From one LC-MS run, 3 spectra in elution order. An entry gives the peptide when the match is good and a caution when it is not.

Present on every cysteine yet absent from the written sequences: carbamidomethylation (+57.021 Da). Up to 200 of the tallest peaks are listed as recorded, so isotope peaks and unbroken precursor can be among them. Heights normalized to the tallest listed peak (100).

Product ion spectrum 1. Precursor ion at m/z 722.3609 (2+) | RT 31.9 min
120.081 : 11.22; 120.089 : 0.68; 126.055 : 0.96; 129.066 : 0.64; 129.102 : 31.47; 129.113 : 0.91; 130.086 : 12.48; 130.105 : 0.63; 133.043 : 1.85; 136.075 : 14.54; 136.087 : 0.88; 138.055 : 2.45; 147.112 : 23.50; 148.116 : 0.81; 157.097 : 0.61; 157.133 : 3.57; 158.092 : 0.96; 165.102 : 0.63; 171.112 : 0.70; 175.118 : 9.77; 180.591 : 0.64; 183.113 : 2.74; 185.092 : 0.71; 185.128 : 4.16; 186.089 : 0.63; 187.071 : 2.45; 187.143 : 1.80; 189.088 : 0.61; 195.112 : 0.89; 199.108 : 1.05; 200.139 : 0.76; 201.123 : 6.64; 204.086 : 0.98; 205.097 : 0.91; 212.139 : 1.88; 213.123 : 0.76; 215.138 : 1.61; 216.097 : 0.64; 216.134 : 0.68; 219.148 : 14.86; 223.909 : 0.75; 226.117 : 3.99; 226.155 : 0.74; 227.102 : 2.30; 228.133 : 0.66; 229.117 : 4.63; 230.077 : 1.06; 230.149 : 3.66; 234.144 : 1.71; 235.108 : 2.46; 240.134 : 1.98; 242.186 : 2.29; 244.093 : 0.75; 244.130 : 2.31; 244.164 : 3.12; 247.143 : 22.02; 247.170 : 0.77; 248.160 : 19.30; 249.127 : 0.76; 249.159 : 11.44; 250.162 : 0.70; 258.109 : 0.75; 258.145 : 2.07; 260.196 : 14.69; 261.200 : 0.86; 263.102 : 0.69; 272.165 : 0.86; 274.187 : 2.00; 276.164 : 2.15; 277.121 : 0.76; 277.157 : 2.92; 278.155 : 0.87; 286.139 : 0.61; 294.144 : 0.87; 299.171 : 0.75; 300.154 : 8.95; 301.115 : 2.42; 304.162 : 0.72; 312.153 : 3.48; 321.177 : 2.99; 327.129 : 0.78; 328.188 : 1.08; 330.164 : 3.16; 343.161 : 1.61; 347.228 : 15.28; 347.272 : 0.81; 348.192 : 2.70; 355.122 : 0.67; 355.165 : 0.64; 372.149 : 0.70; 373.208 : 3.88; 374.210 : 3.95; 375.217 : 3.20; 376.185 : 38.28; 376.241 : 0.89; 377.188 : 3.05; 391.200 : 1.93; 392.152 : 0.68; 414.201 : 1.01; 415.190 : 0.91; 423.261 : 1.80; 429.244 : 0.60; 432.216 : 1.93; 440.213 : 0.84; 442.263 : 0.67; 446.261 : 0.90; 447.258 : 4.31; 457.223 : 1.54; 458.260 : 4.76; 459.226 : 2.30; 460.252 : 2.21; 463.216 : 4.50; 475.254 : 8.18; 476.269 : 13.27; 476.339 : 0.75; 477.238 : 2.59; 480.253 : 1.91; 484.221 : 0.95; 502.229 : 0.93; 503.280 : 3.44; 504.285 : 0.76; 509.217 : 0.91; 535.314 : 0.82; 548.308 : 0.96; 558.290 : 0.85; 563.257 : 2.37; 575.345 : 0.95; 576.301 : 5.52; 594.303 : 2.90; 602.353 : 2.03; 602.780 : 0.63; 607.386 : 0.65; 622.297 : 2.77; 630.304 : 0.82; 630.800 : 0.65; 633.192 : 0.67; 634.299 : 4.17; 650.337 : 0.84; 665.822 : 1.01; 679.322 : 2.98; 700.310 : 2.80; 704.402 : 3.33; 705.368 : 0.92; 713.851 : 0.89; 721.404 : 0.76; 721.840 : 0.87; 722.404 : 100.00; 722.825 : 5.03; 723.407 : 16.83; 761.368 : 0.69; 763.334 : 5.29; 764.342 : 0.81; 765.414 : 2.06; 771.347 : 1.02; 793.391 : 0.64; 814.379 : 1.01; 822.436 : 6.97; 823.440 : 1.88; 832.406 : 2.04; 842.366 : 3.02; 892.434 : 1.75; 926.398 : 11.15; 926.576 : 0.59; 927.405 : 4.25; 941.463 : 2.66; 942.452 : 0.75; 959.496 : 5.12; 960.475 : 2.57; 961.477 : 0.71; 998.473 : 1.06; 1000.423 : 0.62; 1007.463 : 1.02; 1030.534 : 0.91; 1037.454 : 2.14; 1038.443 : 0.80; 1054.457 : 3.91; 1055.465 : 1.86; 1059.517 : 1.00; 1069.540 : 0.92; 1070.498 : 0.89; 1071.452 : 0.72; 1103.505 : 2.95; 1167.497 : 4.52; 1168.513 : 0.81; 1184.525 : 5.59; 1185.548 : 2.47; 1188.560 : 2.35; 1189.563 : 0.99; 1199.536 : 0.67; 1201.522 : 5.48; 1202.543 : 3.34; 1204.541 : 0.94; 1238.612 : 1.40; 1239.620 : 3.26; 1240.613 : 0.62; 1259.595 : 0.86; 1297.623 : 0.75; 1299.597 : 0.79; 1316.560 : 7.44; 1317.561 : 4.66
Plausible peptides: {"LAN(deam)NAHGYVGADLK": "95%"}
PTMs: deamidation on N3
Formula: C63H98N18O21
Calculated monoisotopic mass: 1442.7154 Da
Cleavages seen: 12 of 13
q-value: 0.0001
From protein: ATPase family gene 2 protein homolog A (Afg2a, Q3UMC0)
Protein positions: 552-565
Matched peaks: 147.112 [y1]; 260.196 [y2]; 446.261 [y4]; 503.280 [y5]; 602.353 [y6]; 765.414 [y7]; 822.436 [y8]; 959.496 [y9]; 480.253 [y9^2]; 1030.534 [y10]; 1259.595 [y12]; 630.304 [y12^2]; 665.822 [y13^2]; 185.128 [b2]; 300.154 [b3]; 414.201 [b4]; 622.297 [b6]; 679.322 [b7]; 842.366 [b8]; 941.463 [b9]; 998.473 [b10]; 1184.525 [b12]; 1297.623 [b13]; 129.102 [y1-18]; 130.086 [y1-17]; 242.186 [y2-18]; 374.210 [y7-18^2]; 942.452 [y9-17]; 1167.497 [b12-17]; 157.133 [a2]; 272.165 [a3]; 594.303 [a6]; 814.379 [a8]; 713.851 [parent-17^2]; 228.133 [int VGA]; 244.093 [int GAD]; 301.115 [int AN(deam)N]; 343.161 [int VGAD]; 372.149 [int AN(deam)NA]; 391.200 [int YVGA]; 457.223 [int HGYV]; 136.075 [immonium Y]; 130.105 [y1-18 isotope]; 148.116 [y1 isotope]; 261.200 [y2 isotope]; 504.285 [y5 isotope]; 630.800 [y12^2 isotope]; 823.440 [y8 isotope]

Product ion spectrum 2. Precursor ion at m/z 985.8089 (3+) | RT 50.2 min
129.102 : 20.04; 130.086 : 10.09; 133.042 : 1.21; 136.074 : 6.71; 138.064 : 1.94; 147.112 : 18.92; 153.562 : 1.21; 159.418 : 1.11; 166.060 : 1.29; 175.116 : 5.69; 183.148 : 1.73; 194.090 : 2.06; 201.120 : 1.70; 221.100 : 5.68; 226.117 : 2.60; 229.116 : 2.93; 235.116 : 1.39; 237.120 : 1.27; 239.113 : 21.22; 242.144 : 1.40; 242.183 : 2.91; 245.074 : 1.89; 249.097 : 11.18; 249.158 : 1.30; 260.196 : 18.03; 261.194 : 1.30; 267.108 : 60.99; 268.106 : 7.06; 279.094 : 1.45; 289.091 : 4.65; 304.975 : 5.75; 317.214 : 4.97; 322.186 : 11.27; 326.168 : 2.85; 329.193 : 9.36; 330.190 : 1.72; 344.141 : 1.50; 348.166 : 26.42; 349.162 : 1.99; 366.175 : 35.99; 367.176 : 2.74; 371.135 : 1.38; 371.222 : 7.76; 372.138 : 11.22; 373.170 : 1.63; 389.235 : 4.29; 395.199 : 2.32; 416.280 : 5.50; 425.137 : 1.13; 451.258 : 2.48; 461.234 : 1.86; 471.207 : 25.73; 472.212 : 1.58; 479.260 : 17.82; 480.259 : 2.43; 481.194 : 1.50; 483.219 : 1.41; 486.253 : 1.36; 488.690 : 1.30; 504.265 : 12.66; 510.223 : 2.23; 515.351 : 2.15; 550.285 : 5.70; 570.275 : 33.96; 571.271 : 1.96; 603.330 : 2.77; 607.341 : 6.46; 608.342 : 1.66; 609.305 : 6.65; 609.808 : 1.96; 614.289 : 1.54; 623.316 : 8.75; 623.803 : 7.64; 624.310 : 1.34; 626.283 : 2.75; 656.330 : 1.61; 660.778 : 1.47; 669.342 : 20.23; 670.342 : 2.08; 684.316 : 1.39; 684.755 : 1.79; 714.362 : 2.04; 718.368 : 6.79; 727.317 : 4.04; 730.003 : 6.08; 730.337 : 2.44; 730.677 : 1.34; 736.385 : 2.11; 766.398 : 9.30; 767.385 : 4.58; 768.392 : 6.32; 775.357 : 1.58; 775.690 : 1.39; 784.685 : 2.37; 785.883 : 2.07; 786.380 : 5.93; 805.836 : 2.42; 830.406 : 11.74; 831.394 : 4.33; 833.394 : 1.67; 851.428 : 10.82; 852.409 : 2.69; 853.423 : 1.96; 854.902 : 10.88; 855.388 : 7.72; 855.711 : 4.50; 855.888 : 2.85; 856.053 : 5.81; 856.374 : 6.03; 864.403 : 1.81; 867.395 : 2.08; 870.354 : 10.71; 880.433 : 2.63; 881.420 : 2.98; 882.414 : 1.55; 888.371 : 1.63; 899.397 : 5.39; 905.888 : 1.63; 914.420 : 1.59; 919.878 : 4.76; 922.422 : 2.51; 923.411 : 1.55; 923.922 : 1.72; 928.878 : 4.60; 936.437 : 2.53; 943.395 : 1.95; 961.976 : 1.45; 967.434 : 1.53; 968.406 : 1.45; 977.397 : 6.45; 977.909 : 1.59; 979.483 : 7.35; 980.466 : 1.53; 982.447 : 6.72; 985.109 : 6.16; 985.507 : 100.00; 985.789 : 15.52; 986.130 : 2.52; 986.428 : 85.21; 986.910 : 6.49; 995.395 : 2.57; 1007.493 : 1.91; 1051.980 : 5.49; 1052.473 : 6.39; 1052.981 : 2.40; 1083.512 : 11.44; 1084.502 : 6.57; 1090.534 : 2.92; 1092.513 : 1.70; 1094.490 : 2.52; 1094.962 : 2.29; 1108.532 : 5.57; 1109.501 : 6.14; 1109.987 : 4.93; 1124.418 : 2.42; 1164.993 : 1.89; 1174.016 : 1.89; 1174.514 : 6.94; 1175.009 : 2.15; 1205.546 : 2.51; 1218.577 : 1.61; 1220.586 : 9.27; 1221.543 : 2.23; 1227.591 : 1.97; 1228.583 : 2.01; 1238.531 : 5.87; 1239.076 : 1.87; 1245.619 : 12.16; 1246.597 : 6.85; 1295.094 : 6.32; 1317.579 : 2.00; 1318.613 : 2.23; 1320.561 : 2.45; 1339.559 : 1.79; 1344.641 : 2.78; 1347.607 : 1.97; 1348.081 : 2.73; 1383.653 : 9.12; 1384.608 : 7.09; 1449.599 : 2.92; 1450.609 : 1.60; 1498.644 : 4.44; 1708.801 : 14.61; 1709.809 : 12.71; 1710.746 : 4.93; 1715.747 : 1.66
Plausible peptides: {"HEVLKEN(deam)GVTHPIDYHTTDYVDEIK selected as M+2": "90%"}
PTMs: deamidation on N7
Formula: C131H197N33O45
Calculated monoisotopic mass: 2952.4141 Da
Cleavages seen: 19 of 24
From protein: Synaptic vesicle membrane protein VAT-1 homolog (Vat1, Q62465)
Protein positions: 239-263
Matched peaks: 147.112 [y1]; 260.196 [y2]; 389.235 [y3]; 504.265 [y4]; 603.330 [y5]; 766.398 [y6]; 881.420 [y7]; 1083.512 [y9]; 1220.586 [y10]; 1383.653 [y11]; 1498.644 [y12]; 1708.801 [y14]; 854.902 [y14^2]; 1109.501 [y19^2]; 1174.016 [y20^2]; 267.108 [b2]; 366.175 [b3]; 479.260 [b4]; 736.385 [b6]; 851.428 [b7]; 1007.493 [b9]; 1245.619 [b11]; 623.316 [b11^2]; 785.883 [b14^2]; 1347.607 [b23^2]; 129.102 [y1-18]; 130.086 [y1-17]; 242.183 [y2-18]; 371.222 [y3-18]; 486.253 [y4-18]; 864.403 [y7-17]; 483.219 [y8-17^2]; 914.420 [y15-18^2]; 249.097 [b2-18]; 348.166 [b3-18]; 1090.534 [b10-18]; 1227.591 [b11-18]; 1228.583 [b11-17]; 239.113 [a2]; 979.483 [parent-17^3]; 229.116 [int EV]; 235.116 [int HP]; 245.074 [int EN(deam)]; 279.094 [int DY]; 326.168 [int PID]; 344.141 [int VDE]; 373.170 [int KEN(deam)]; 395.199 [int GVTH]; 481.194 [int TTDY]; 136.074 [immonium Y]; 367.176 [b3 isotope]; 480.259 [b4 isotope]; 786.380 [b14^2 isotope]; 1174.514 [y20^2 isotope]; 1175.009 [y20^2 2nd isotope]; 1709.809 [y14 isotope]

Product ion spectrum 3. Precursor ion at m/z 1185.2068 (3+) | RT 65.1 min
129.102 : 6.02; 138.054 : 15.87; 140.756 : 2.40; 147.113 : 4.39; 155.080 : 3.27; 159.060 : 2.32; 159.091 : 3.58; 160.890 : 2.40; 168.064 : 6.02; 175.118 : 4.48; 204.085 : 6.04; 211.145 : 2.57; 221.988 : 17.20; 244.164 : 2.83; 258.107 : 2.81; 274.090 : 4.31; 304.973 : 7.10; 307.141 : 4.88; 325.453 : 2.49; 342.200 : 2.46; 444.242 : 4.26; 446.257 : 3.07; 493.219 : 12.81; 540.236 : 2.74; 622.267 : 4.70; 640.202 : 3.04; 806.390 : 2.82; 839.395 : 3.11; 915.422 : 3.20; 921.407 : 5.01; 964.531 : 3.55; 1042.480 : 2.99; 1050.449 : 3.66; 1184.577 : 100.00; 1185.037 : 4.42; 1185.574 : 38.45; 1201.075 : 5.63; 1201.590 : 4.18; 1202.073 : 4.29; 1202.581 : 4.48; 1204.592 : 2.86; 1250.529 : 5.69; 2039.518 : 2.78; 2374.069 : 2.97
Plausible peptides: {"VLNAERPLAGAAGGEEAAGGGGGGPGEAEEDALEWCK selected as M+1": "65%", "VLN(deam)AERPLAGAAGGEEAAGGGGGGPGEAEEDALEWCK": "25%"}
Deamidation and a 13C precursor both add about 1 Da.
From protein: E3 ubiquitin-protein ligase UBR3 (Ubr3, Q5U430)
Protein positions: 59-95
Matched peaks, assuming the first: 147.113 [y1]; 307.141 [y2]; 493.219 [y3]; 622.267 [y4]; 806.390 [y6]; 921.407 [y7]; 1050.449 [y8]; 1250.529 [y10]; 342.200 [b6^2]; 129.102 [y1-18]; 258.107 [int GEA]; 159.091 [immonium W]

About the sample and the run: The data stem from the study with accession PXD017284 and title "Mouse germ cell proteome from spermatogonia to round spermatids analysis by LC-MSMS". The specimen is from Mus musculus. Sample details: material: male germ cells; fraction: fraction 1. Digestion was done with trypsin. Instrument: Q Exactive HF; fragmentation: HCD.